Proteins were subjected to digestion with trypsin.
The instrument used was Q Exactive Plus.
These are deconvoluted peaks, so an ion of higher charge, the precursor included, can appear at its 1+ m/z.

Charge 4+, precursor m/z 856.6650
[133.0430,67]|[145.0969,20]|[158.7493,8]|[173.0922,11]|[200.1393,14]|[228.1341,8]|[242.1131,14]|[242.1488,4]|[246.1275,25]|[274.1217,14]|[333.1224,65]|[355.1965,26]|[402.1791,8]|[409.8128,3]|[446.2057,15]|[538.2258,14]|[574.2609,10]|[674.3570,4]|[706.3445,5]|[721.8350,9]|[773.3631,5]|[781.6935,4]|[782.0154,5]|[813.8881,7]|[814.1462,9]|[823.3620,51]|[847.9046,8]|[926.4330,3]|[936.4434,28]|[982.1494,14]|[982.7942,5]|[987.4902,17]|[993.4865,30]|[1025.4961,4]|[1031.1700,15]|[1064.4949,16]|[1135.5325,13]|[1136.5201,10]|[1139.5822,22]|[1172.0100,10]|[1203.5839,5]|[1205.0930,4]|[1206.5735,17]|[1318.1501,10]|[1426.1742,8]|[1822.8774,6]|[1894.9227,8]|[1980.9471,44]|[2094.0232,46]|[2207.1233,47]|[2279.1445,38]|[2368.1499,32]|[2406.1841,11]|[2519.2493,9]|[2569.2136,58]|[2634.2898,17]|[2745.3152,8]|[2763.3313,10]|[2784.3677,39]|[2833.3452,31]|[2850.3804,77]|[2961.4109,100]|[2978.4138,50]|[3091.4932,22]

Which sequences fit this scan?
TAC[Carbamidomethyl]IQSENNGAALLSAHVGHSVAAQISNNMTEK
Certainty: 0.99

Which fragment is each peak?
imm. C(cam) = 133.0430 | a2 = 145.0969 | b2 = 173.0922 | int. IQ = 242.1488 | int. C[Carbamidomethyl]I-CO = 246.1275 | int. C[Carbamidomethyl]I = 274.1217 | b3 = 333.1224 | int. C[Carbamidomethyl]IQ = 402.1791 | b4 = 446.2057 | b5 = 574.2609 | y7 = 823.3620 | y8 = 936.4434 | y29³⁺ = 993.4865 | y30³⁺ = 1031.1700 | y9 = 1064.4949 | y10 = 1135.5325 | b23-NH3²⁺ = 1136.5201 | y22²⁺ = 1139.5822 | y11 = 1206.5735 | y17 = 1822.8774 | b19 = 1894.9227 | y19 = 1980.9471 | y20 = 2094.0232 | y21 = 2207.1233 | y24 = 2406.1841 | y26 = 2634.2898 | y27-H2O = 2745.3152 | y27 = 2763.3313 | b28-H2O = 2784.3677 | y28-NH3 = 2833.3452 | y28 = 2850.3804 | y29-NH3 = 2961.4109 | y29 = 2978.4138 | y30 = 3091.4932

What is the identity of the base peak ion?
m/z: 2961.4109 | Ion: y29-NH3 | Description: the last 29 residues (QSENNGAALLSAHVGHSVAAQISNNMTEK), charge 1+ after loss of ammonia